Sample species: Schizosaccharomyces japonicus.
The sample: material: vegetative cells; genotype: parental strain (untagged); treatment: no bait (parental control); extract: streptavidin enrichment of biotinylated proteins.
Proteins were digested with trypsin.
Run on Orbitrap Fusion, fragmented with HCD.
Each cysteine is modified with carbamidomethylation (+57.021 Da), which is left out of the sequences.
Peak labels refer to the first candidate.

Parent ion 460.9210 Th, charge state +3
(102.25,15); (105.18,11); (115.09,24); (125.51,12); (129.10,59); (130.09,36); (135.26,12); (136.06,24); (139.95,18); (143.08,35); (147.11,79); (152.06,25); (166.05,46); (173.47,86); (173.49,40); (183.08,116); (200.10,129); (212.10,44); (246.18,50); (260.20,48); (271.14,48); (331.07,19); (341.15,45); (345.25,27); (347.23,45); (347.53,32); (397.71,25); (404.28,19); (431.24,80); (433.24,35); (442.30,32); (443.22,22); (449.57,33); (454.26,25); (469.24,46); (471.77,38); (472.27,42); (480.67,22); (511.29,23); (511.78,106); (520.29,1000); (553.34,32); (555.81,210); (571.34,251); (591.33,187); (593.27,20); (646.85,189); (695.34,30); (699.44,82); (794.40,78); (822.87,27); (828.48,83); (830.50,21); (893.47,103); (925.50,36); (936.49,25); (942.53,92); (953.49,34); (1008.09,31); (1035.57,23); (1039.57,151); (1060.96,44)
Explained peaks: [(147.11, "y1 +K"), (246.18, "y2 +V"), (345.25, "y3 +V"), (571.34, "y5 +PE"), (699.44, "y6 +K"), (828.48, "y7 +E"), (942.53, "y8 +N"), (471.77, "y8++"), (1039.57, "y9 +P"), (520.29, "y9++"), (555.81, "y10++ +A"), (591.33, "y11++ +A"), (200.10, "b2 +AQ"), (271.14, "b3 +A"), (129.10, "y1-H2O"), (130.09, "y1-NH3"), (553.34, "y5-H2O"), (925.50, "y8-NH3"), (511.29, "y9-H2O++"), (511.78, "y9-NH3++"), (646.85, "y12-NH3++"), (183.08, "b2-NH3"), (115.09, "internal AA-CO"), (143.08, "internal AA"), (212.10, "internal PN"), (341.15, "internal PNE"), (469.24, "internal PNEK"), (472.27, "y8++ 13C")]
Call: AQAAPNEKPEVVK
Match confidence: near certain, 99%
Alternative assignments: none
Precursor error: +0.2 ppm; Bond coverage: 10 of 12; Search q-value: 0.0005; Measured neutral mass: 1379.741 Da